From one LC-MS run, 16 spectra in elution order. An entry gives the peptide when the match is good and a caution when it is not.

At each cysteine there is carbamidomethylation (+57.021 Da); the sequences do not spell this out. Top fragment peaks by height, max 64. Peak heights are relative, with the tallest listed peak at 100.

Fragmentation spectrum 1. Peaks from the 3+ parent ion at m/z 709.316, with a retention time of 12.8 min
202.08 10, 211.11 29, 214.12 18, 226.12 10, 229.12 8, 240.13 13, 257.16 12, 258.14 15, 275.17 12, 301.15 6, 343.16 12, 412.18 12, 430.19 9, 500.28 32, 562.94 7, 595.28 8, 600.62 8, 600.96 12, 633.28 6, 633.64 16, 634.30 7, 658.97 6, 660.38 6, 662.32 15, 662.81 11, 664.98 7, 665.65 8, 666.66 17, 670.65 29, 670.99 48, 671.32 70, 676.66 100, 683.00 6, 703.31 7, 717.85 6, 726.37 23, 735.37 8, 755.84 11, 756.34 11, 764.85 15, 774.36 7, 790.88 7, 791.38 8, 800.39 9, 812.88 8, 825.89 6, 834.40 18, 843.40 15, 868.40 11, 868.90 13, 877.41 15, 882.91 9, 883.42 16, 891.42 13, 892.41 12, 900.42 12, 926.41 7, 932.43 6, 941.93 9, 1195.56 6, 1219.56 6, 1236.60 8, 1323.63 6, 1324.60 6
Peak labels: 202.08 (internal NS), 211.11 (b2-H2O), 214.12 (internal VN), 226.12 (internal PQ), 229.12 (b2), 257.16 (y2-H2O), 258.14 (y2-NH3), 275.17 (y2), 301.15 (internal VNS), 343.16 (b3), 412.18 (b4-H2O), 430.19 (b4), 500.28 (y4), 671.32 (y12-H3PO4^2+), 676.66 (precursor-H3PO4^3+), 703.31 (precursor-H2O^3+), 726.37 (y6), 735.37 (y13-H3PO4^2+), 756.34 (b7-H2O), 764.85 (b14-H3PO4^2+), 774.36 (b7), 843.40 (y15-H3PO4^2+), 877.41 (b16-H3PO4^2+), 900.42 (y16-H3PO4^2+)
Suggested sequence: [Acetyl]-SVNSEKSSSS[Phospho]ERPEPQQK
Probability correct: 0.40
Also possible: [Acetyl]-SVNSEKSSS[Phospho]SERPEPQQK 0.35; [Acetyl]-SVNSEKSS[Phospho]SSERPEPQQK 0.20
Neutral mass: 2124.926 Da

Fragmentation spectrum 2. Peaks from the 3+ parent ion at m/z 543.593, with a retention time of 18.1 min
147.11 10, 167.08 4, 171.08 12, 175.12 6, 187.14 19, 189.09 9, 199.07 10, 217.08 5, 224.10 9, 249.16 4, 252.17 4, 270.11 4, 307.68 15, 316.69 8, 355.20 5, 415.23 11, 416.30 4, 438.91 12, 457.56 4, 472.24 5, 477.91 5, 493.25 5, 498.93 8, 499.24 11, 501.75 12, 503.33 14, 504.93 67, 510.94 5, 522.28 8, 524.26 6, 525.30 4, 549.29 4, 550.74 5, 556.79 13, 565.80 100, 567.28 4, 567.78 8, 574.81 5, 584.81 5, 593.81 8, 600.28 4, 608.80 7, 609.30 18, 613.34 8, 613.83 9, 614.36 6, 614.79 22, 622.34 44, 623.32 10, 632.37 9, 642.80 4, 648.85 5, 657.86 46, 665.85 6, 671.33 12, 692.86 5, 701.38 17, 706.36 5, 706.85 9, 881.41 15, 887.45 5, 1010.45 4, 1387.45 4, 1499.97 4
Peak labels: 147.11 (y1), 189.09 (a2), 199.07 (b2-H2O), 217.08 (b2), 252.17 (y4^2+), 270.11 (b3-H2O), 307.68 (y5-H2O^2+), 316.69 (y5^2+), 416.30 (y3), 503.33 (y4), 522.28 (y9-H3PO4^2+), 565.80 (y10-H3PO4^2+), 614.36 (y5-H2O), 614.79 (y10^2+), 622.34 (y11-H3PO4^2+), 632.37 (y5), 657.86 (y12-H3PO4^2+), 671.33 (y11^2+), 701.38 (y13-H3PO4^2+), 706.85 (y12^2+), 887.45 (y8-H3PO4)
Suggested sequence: ESALSRAS[Phospho]DESLRK
Probability correct: 0.95
Neutral mass: 1627.757 Da
Residues whose order the peaks leave open: E1-S2, S5-D9, L12-R13

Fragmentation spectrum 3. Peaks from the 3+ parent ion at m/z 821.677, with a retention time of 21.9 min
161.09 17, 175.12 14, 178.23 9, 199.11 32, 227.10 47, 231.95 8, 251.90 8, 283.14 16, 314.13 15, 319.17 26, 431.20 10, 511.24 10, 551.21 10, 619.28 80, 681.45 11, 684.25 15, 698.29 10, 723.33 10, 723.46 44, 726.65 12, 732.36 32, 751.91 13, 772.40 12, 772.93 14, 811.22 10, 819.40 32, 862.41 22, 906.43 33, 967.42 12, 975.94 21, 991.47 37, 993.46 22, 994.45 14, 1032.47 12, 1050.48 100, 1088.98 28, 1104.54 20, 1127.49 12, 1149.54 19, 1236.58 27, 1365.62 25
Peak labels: 161.09 (a2), 175.12 (y1), 199.11 (internal TP), 227.10 (internal PE), 319.17 (y3), 619.28 (y6), 732.36 (y7), 819.40 (y8), 906.43 (y9), 975.94 (y20-H3PO4^2+), 993.46 (y10), 1032.47 (y11-H2O), 1050.48 (y11), 1088.98 (y22-H3PO4^2+), 1149.54 (y12), 1236.58 (y13), 1365.62 (y14)
Suggested sequence: STPES[Phospho]GESDKESVGSSSLGNEGSR
Probability correct: 0.55
Also possible: STPESGES[Phospho]DKESVGSSSLGNEGSR 0.40
Neutral mass: 2462.009 Da

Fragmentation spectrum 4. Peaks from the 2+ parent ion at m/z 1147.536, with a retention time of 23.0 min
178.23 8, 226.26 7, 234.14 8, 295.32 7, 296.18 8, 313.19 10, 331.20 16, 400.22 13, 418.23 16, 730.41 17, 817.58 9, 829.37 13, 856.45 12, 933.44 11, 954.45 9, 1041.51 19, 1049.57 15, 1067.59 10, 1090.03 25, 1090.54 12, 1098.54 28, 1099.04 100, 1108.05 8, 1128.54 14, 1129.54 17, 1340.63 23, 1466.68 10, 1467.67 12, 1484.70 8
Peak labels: 234.14 (y2), 313.19 (y3-H2O), 331.20 (y3), 400.22 (y4-H2O), 418.23 (y4), 730.41 (y7), 829.37 (b7), 856.45 (y9-H3PO4), 933.44 (b18-H3PO4^2+), 954.45 (y9), 1041.51 (b9), 1098.54 (precursor-H3PO4^2+), 1128.54 (b10), 1129.54 (b10 M+1), 1340.63 (b12), 1466.68 (b14-H3PO4), 1467.67 (b14-H3PO4 M+1)
Suggested sequence: SPERTEEVLSPDGS[Phospho]PSKSPSK
Probability correct: 0.80
Also possible: SPERTEEVLSPDGSPSKS[Phospho]PSK 0.05
Neutral mass: 2293.057 Da

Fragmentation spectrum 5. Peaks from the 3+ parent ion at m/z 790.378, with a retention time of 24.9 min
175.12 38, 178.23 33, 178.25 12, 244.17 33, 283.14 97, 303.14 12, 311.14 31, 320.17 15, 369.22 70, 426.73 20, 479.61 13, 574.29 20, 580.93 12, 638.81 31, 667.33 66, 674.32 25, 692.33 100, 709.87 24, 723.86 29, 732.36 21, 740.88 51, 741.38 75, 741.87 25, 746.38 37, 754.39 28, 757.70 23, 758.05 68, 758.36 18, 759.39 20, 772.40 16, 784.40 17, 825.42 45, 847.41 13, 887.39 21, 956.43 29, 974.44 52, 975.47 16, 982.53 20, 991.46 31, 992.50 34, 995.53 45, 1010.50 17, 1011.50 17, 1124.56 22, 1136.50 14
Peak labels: 175.12 (y1), 303.14 (b2-NH3), 320.17 (b2), 369.22 (y3), 426.73 (b7^2+), 574.29 (b10^2+), 638.81 (b11^2+), 667.33 (b12^2+), 723.86 (b13^2+), 754.39 (y8-H3PO4), 757.70 (precursor-H3PO4^3+), 759.39 (b14^2+), 825.42 (y9-H3PO4), 992.50 (b9-H2O), 995.53 (y11-H3PO4), 1010.50 (b9), 1011.50 (b9 M+1), 1124.56 (y12-H3PO4)
Suggested sequence: YRPLHNAASHEGLAATSGS[Phospho]PPR
Probability correct: 0.50
Also possible: YRPLHNAASHEGLAATS[Phospho]GSPPR 0.25; YRPLHNAASHEGLAAT[Phospho]SGSPPR 0.15
Neutral mass: 2368.112 Da

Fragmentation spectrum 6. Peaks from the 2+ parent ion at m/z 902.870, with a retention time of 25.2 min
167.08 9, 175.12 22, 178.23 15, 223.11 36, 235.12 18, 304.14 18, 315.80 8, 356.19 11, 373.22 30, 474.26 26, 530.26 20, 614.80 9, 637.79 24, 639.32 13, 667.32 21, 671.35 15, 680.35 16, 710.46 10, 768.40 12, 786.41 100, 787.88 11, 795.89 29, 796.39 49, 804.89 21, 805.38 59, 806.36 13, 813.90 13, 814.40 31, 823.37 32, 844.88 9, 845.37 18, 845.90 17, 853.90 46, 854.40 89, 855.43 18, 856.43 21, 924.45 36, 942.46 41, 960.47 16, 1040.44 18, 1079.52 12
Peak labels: 175.12 (y1), 223.11 (a2), 356.19 (y3-NH3), 373.22 (y3), 474.26 (y4), 530.26 (b5-H3PO4), 637.79 (y11^2+), 667.32 (b6-H3PO4), 671.35 (y6-H2O), 768.40 (y7-H2O), 786.41 (y7), 855.43 (y8-H3PO4), 942.46 (y9-H3PO4), 1040.44 (y9), 1079.52 (y10-H3PO4)
Suggested sequence: SYIS[Phospho]PHSS[Phospho]PSQTPTR
Probability correct: 0.75
Also possible: S[Phospho]YISPHSS[Phospho]PSQTPTR 0.20
Neutral mass: 1803.725 Da

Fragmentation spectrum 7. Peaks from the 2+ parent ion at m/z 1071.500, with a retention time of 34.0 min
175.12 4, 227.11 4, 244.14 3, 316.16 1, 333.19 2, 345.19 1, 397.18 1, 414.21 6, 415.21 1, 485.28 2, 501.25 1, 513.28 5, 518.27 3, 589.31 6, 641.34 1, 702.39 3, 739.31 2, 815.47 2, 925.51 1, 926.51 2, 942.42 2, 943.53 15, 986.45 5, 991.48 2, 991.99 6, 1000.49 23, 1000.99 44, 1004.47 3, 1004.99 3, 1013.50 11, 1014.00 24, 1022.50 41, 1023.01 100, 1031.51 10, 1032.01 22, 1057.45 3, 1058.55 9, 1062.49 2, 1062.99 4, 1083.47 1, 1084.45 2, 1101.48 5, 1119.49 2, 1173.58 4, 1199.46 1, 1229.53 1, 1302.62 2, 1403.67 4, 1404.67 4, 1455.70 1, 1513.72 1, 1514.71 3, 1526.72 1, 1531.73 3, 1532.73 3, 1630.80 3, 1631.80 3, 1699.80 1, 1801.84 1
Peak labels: 175.12 (y1), 227.11 (b2-NH3), 244.14 (b2), 316.16 (y3-NH3), 333.19 (y3), 345.19 (b3), 414.21 (b4-H3PO4), 501.25 (y5-NH3), 513.28 (b5-H3PO4), 518.27 (y5), 589.31 (y6), 641.34 (b6-H3PO4), 702.39 (y7), 739.31 (b6), 815.47 (y8), 925.51 (y9-H2O), 926.51 (y9-NH3), 943.53 (y9), 986.45 (b9-H3PO4), 1022.50 (precursor-H3PO4^2+), 1023.01 (precursor-H3PO4^2+ M+1), 1058.55 (y10), 1062.49 (precursor-H2O^2+), 1062.99 (precursor-NH3^2+), 1101.48 (b10-H3PO4), 1173.58 (y11), 1199.46 (b10), 1229.53 (b11-H3PO4), 1302.62 (y12), 1403.67 (y13), 1404.67 (y13 M+1), 1455.70 (b13-H3PO4), 1513.72 (y14-H2O), 1514.71 (y14-NH3), 1526.72 (b14-H3PO4), 1531.73 (y14), 1532.73 (y14 M+1), 1630.80 (y15), 1631.80 (y15 M+1), 1699.80 (y16-H3PO4)
Suggested sequence: SRTS[Phospho]VQTEDDQLIAGQSAR
Probability correct: 0.95
Neutral mass: 2140.985 Da
Residues whose order the peaks leave open: S1-R2, G15-Q16, S17-A18

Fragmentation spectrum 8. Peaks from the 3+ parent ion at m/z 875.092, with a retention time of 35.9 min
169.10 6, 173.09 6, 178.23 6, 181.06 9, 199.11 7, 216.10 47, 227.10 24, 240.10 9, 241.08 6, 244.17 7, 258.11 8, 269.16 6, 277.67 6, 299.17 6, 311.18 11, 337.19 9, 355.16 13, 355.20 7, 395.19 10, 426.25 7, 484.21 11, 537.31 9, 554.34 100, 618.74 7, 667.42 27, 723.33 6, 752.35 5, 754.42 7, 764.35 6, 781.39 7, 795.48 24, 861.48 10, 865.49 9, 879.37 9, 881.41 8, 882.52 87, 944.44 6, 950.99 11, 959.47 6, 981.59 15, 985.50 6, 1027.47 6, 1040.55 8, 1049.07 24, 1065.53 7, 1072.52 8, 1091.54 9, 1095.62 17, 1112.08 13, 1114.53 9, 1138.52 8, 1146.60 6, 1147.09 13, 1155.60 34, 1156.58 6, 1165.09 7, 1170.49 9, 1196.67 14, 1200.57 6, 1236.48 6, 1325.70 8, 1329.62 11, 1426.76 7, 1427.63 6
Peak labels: 216.10 (b2), 240.10 (internal QE-H2O), 244.17 (y2), 258.11 (internal QE), 269.16 (y5-NH3^2+), 277.67 (y5^2+), 311.18 (internal PGR), 537.31 (y5-NH3), 554.34 (y5), 667.42 (y6), 781.39 (b8-H3PO4), 795.48 (y7), 865.49 (y8-NH3), 879.37 (b8), 882.52 (y8), 950.99 (y16^2+), 981.59 (y9), 1040.55 (y18-NH3^2+), 1049.07 (y18^2+), 1072.52 (b10-H3PO4), 1095.62 (y10), 1112.08 (y20-H3PO4^2+), 1155.60 (y21-H3PO4^2+), 1170.49 (b10), 1196.67 (y11), 1200.57 (b11-H3PO4), 1325.70 (y12), 1329.62 (b12-H3PO4)
Suggested sequence: SQSGS[Phospho]PVRYQQETNVSQLPGRPK
Probability correct: 0.98
Neutral mass: 2622.254 Da
Residues whose order the peaks leave open: S1-Q2, S3-S5, P6-V7, Y9-Q10, P19-R21, P22-K23

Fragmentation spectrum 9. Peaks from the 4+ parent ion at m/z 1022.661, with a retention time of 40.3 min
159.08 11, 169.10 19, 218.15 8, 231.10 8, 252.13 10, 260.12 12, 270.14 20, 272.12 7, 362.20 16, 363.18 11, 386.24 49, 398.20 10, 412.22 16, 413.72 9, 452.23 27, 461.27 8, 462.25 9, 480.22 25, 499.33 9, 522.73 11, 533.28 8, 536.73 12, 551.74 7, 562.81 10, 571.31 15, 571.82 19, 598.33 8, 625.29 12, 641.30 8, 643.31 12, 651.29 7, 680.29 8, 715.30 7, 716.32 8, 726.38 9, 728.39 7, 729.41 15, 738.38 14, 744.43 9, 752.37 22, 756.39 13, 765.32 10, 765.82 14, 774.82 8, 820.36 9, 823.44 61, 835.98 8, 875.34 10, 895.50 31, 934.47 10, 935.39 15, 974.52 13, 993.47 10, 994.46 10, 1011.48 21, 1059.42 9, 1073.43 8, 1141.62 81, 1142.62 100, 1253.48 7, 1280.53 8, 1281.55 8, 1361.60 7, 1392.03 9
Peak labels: 272.12 (b3), 362.20 (y4), 363.18 (internal HPQ), 412.22 (y9^2+), 452.23 (a5), 461.27 (y5), 462.25 (internal PGAHV), 480.22 (b5), 533.28 (internal PGAHVA), 536.73 (b10^2+), 598.33 (y6), 715.30 (b13^2+), 726.38 (y8), 820.36 (b8), 823.44 (y9), 934.47 (y10-NH3), 935.39 (b9), 1059.42 (b18^2+)
Suggested sequence: AAEAHPQDDHVEEECFHDCSAS[Phospho]FEEEQPGAHVAGSK
Probability correct: 0.50
Also possible: AAEAHPQDDHVEEECFHDCS[Phospho]ASFEEEQPGAHVAGSK 0.40
Neutral mass: 4086.615 Da

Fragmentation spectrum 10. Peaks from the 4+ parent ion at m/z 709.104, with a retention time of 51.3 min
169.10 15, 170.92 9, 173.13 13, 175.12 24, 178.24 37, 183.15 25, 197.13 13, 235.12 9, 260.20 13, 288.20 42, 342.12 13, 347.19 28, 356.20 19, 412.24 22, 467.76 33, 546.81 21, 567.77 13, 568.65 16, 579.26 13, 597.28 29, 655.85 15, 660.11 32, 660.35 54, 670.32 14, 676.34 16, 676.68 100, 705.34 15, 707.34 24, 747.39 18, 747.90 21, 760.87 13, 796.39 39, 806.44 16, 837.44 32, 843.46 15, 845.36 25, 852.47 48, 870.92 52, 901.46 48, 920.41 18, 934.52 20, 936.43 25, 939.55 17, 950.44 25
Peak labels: 175.12 (y1), 342.12 (y2), 347.19 (b7^2+), 467.76 (b9^2+), 597.28 (y10-H3PO4^2+), 676.34 (b7-NH3), 760.87 (y13-H3PO4^2+), 796.39 (y14-H3PO4^2+), 901.46 (y16-H3PO4^2+), 934.52 (b9), 950.44 (y16^2+)
Suggested sequence: KVAAGHELQPLAIVDQRPSSRAS[Phospho]S[Phospho]R
Probability correct: 0.25
Also possible: KVAAGHELQPLAIVDQRPSS[Phospho]RASS[Phospho]R 0.20; KVAAGHELQPLAIVDQRPS[Phospho]SRASS[Phospho]R 0.20; KVAAGHELQPLAIVDQRPS[Phospho]S[Phospho]RASSR 0.10
Neutral mass: 2832.387 Da

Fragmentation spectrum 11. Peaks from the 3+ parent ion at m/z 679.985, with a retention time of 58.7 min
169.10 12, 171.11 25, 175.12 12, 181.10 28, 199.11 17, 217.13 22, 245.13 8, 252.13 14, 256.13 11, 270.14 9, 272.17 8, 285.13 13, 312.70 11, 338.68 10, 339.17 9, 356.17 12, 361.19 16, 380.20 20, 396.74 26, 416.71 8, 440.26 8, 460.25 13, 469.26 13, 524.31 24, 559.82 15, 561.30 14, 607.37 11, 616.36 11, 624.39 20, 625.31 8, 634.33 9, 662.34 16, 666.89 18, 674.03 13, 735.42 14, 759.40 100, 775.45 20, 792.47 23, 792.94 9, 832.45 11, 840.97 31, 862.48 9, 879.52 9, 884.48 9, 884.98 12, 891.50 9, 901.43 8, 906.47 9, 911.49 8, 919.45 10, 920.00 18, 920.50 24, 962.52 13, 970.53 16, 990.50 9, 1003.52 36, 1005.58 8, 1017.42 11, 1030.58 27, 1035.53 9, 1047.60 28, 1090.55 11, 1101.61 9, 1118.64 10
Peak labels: 175.12 (y1), 285.13 (b2), 356.17 (b3), 380.20 (y7^2+), 460.25 (y4), 469.26 (b4), 561.30 (y5), 625.31 (b6-H3PO4), 662.34 (y6), 759.40 (y7), 906.47 (y8), 1003.52 (y9), 1017.42 (b9-H2O), 1090.55 (y10)
Suggested sequence: FHALSS[Phospho]PQSPFPTTPTSR
Probability correct: 0.75
Also possible: FHALS[Phospho]SPQSPFPTTPTSR 0.20
Neutral mass: 2036.933 Da

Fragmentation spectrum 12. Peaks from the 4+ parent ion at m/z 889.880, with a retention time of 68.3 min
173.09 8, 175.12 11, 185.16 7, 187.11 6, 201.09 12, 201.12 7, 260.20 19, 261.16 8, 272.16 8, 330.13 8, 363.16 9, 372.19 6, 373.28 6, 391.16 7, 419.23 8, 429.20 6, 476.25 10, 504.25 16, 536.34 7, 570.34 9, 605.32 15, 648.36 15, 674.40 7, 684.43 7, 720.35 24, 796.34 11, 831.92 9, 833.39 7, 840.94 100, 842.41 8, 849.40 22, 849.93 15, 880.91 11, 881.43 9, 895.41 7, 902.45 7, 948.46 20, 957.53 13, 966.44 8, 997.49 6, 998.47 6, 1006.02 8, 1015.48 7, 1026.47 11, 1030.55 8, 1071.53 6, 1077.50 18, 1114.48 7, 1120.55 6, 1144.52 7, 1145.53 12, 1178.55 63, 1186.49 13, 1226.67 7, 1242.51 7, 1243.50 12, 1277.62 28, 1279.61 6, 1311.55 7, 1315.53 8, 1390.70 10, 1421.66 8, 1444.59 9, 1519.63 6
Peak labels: 175.12 (y1), 187.11 (b2), 372.19 (b4), 796.34 (y6), 895.41 (y7), 1026.47 (y8), 1186.49 (y9), 1315.53 (y10), 1444.59 (y11)
Suggested sequence: VSGQVGSRS[Phospho]PSMISNDSETLEECMVCSDMKR
Probability correct: 0.40
Also possible: VSGQVGSRSPSMIS[Phospho]NDSETLEECMVCSDMKR 0.10; VSGQVGS[Phospho]RSPSMISNDSETLEECMVCSDMKR 0.10; VSGQVGSRSPS[Phospho]MISNDSETLEECMVCSDMKR 0.10
Neutral mass: 3555.491 Da

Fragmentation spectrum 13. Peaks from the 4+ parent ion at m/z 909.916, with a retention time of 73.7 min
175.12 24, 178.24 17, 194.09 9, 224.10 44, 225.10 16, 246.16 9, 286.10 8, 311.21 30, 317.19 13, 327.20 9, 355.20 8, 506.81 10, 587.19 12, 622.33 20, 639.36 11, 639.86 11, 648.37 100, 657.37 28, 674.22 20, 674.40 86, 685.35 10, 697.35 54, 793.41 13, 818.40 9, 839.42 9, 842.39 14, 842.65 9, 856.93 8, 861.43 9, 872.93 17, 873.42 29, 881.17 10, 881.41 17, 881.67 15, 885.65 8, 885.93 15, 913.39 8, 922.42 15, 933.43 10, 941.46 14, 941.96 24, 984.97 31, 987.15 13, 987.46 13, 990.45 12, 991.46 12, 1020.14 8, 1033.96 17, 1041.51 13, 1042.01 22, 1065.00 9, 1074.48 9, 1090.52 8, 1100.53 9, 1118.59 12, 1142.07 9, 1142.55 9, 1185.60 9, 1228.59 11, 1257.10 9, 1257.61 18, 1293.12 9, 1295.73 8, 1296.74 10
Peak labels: 175.12 (y1), 225.10 (internal SH), 246.16 (y2), 317.19 (y3), 355.20 (b4-H3PO4), 506.81 (y9-H3PO4^2+), 648.37 (y12-H3PO4^2+), 657.37 (b7-H3PO4), 674.40 (y6), 697.35 (y12^2+), 872.93 (y16-H3PO4^2+), 873.42 (y16-H3PO4^2+ M+1), 913.39 (y16-NH3^2+), 941.46 (y17-H3PO4^2+), 941.96 (y17-H3PO4^2+ M+1), 984.97 (y18-H3PO4^2+), 990.45 (y17^2+), 1033.96 (y18^2+), 1041.51 (y19-H3PO4^2+), 1042.01 (y19-H3PO4^2+ M+1), 1090.52 (y19^2+), 1228.59 (y23-H3PO4^2+), 1257.10 (y24-H3PO4^2+), 1257.61 (y24-H3PO4^2+ M+1), 1293.12 (b26-H3PO4^2+), 1295.73 (y12-H3PO4), 1296.74 (y12-H3PO4 M+1)
Suggested sequence: ATS[Phospho]LKSSEAAGSSSLISHCSSDPADRLS[Phospho]PFLAAR
Probability correct: 0.35
Also possible: AT[Phospho]SLKSSEAAGSSSLISHCSSDPADRLS[Phospho]PFLAAR 0.20; ATSLKSS[Phospho]EAAGSSSLISHCSSDPADRLS[Phospho]PFLAAR 0.15; ATSLKS[Phospho]SEAAGSSSLISHCSSDPADRLS[Phospho]PFLAAR 0.15
Neutral mass: 3635.635 Da

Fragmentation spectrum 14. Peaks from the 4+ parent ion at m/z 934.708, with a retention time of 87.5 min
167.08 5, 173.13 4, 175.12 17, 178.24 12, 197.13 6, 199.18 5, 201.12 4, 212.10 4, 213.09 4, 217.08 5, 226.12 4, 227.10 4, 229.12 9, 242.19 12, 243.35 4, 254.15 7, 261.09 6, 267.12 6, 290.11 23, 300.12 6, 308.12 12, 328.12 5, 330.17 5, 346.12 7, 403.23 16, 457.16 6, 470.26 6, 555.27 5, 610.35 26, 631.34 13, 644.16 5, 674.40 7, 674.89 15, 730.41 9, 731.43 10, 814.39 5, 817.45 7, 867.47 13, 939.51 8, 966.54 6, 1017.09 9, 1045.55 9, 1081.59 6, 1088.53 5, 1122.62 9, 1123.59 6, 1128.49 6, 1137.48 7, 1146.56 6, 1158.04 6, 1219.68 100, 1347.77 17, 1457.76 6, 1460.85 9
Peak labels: 175.12 (y1), 201.12 (internal EV-CO), 229.12 (internal EV), 242.19 (internal LK), 254.15 (internal PGV), 261.09 (internal ME), 290.11 (b3-H2O), 308.12 (b3), 330.17 (internal VET), 346.12 (internal TED), 403.23 (y3), 610.35 (y11^2+), 631.34 (y5), 674.40 (y12^2+), 730.41 (y6), 867.47 (y7), 966.54 (y8), 1122.62 (y10), 1219.68 (y11), 1347.77 (y12), 1460.85 (y13)
Suggested sequence: GSYMEVEDNRS[Phospho]QVETEDLILKPGVVHVIDIDR
Probability correct: 0.55
Also possible: GSYMEVEDNRSQVET[Phospho]EDLILKPGVVHVIDIDR 0.30; GS[Phospho]YMEVEDNRSQVETEDLILKPGVVHVIDIDR 0.05
Neutral mass: 3734.803 Da

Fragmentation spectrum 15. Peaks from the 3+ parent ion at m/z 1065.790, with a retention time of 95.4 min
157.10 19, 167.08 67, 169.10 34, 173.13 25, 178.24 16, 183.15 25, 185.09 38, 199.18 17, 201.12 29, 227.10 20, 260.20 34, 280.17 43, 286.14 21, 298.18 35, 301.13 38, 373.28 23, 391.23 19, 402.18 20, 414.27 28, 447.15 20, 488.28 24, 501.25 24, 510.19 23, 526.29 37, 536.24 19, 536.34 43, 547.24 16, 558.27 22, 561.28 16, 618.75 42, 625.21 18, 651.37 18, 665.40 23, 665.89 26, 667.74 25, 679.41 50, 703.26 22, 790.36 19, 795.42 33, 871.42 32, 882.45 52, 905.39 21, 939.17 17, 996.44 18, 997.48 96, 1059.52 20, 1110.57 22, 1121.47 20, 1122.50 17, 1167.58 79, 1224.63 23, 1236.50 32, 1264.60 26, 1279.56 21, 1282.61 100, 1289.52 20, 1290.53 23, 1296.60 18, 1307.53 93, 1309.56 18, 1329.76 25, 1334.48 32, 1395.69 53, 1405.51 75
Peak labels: 157.10 (internal VG), 167.08 (internal PS-H2O), 169.10 (internal AP), 173.13 (internal TV-CO), 185.09 (internal PS), 201.12 (internal TV), 260.20 (y2), 280.17 (internal PSL-H2O), 286.14 (internal IDG), 298.18 (internal PSL), 301.13 (b2), 373.28 (y3), 402.18 (b3), 501.25 (b4), 526.29 (internal PSLID), 536.34 (y4), 558.27 (b5), 651.37 (y5), 667.74 (b11-H3PO4^2+), 703.26 (b12-H3PO4^2+), 790.36 (b7-H3PO4), 795.42 (y7), 882.45 (y8), 905.39 (b8-H3PO4), 997.48 (y9), 1110.57 (y10), 1167.58 (y11), 1264.60 (y12-H2O), 1282.61 (y12), 1334.48 (b11-H3PO4), 1395.69 (y13), 1405.51 (b12-H3PO4)
Suggested sequence: HYTVGS[Phospho]YDS[Phospho]FDAPSLIDGIDSGSDYIIK
Probability correct: 0.95
Neutral mass: 3194.348 Da
Residues whose order the peaks leave open: H1-Y2, S6-L15, G22-S23, I27-K28

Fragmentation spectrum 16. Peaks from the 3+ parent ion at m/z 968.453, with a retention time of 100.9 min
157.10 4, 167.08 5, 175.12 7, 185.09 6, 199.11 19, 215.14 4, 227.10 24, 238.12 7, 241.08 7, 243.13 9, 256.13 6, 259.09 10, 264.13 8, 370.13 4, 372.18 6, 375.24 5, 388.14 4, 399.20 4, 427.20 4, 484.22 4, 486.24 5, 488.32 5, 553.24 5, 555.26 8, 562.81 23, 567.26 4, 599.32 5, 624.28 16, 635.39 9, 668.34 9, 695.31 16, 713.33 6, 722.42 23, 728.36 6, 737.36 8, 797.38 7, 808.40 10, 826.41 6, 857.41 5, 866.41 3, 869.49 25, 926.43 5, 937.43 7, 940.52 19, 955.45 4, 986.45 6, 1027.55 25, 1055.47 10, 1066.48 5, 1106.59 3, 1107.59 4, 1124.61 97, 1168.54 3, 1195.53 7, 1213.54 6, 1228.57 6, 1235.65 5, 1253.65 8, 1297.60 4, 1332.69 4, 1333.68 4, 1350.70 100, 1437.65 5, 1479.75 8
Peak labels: 157.10 (internal PS-CO), 167.08 (internal PS-H2O), 175.12 (y1), 185.09 (internal PS), 199.11 (internal EP-CO), 215.14 (internal LE-CO), 227.10 (internal EP), 238.12 (internal PSA-H2O), 241.08 (internal EE-H2O), 243.13 (internal LE), 256.13 (internal PSA), 259.09 (internal EE), 370.13 (internal EEE-H2O), 372.18 (internal LEE), 375.24 (y3), 388.14 (internal EEE), 486.24 (internal PPYGA), 488.32 (y4), 562.81 (y10^2+), 599.32 (internal PPYGAL), 635.39 (y5), 713.33 (b8-H3PO4), 722.42 (y6), 826.41 (b9-H3PO4), 869.49 (y7), 940.52 (y8), 955.45 (b10-H3PO4), 1027.55 (y9), 1106.59 (y10-H2O), 1107.59 (y10-H2O M+1), 1124.61 (y10), 1213.54 (b12-H3PO4), 1235.65 (y11-H2O), 1253.65 (y11), 1332.69 (y12-H2O), 1333.68 (y12-NH3), 1350.70 (y12), 1479.75 (y13)
Suggested sequence: ASS[Phospho]PPYGALEEELEPEPSAFSFLSLR
Probability correct: 0.70
Also possible: AS[Phospho]SPPYGALEEELEPEPSAFSFLSLR 0.25
Neutral mass: 2902.337 Da

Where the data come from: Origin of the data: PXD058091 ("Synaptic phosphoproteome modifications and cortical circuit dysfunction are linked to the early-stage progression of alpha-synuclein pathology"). Species of origin: Mus musculus. Sample conditions: strain: C57; material: sensorimotor cortex homogenate; treatment: alpha-synuclein preformed fibrils; time: 3 months post-injection; extract: phosphopeptide enrichment (PolyMAC). Digestion enzyme: trypsin. Spectra were recorded on Orbitrap Fusion Lumos using HCD fragmentation.